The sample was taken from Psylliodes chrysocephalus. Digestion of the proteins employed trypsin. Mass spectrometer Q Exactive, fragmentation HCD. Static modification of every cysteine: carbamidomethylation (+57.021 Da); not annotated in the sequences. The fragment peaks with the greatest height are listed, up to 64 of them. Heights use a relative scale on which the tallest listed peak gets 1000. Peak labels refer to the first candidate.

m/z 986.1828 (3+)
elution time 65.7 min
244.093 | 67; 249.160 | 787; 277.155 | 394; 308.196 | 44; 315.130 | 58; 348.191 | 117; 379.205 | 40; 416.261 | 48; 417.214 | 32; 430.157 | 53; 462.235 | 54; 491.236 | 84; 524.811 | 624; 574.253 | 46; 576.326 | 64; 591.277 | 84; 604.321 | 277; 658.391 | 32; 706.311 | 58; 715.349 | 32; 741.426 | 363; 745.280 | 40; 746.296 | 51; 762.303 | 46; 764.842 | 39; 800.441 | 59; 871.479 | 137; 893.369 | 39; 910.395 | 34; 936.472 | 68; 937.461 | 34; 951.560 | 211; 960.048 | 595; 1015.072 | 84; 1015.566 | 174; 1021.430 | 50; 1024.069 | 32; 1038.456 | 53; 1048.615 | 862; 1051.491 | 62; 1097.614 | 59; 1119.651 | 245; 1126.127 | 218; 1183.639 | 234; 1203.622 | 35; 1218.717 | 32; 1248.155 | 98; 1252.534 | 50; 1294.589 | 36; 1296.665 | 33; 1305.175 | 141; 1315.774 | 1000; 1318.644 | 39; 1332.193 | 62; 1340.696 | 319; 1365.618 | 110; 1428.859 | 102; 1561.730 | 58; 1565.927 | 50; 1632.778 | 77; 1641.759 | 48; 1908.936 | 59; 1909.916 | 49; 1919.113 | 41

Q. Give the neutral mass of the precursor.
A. Neutral mass: 2955.527 Da; formula: (m/z − 1.00728) × 3.

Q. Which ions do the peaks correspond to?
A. 244.093 internal NE, 249.160 a2, 277.155 b2, 308.196 internal PPI, 315.130 internal ANE, 348.191 b3, 416.261 y3, 430.157 internal ANED, 462.235 b4, 491.236 internal PQGAH, 524.811 y9²⁺, 574.253 b5-NH3, 591.277 b5, 604.321 internal PQGAHL, 658.391 y12²⁺, 706.311 b6, 741.426 y6, 746.296 b7-NH3, 764.842 b14²⁺, 893.369 b8-NH3, 910.395 b8, 951.560 y8, 960.048 y18²⁺, 1015.072 y19-H2O²⁺, 1015.566 y19-NH3²⁺, 1021.430 b9-NH3, 1024.069 y19²⁺, 1038.456 b9, 1048.615 y9, 1097.614 y20²⁺, 1119.651 y10, 1126.127 y21²⁺, 1183.639 y22²⁺, 1218.717 y11, 1248.155 y23²⁺, 1296.665 y24-NH3²⁺, 1305.175 y24²⁺, 1315.774 y12, 1332.193 y25-NH3²⁺, 1340.696 y25²⁺, 1428.859 y13, 1565.927 y14, 1641.759 b15, 1908.936 b18

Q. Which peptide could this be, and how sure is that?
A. YIANEDGFQPQGAHLPVAPPIPVEIQR
ID confidence: 99%

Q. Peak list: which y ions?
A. y3, y6, y8, y9, y10, y11, y12, y13, y14, y18, y19, y20, y21, y22, y23, y24 and y25.

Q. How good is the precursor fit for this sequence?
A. Referenced to the computed m/z of 986.1820, the error is +0.8 ppm.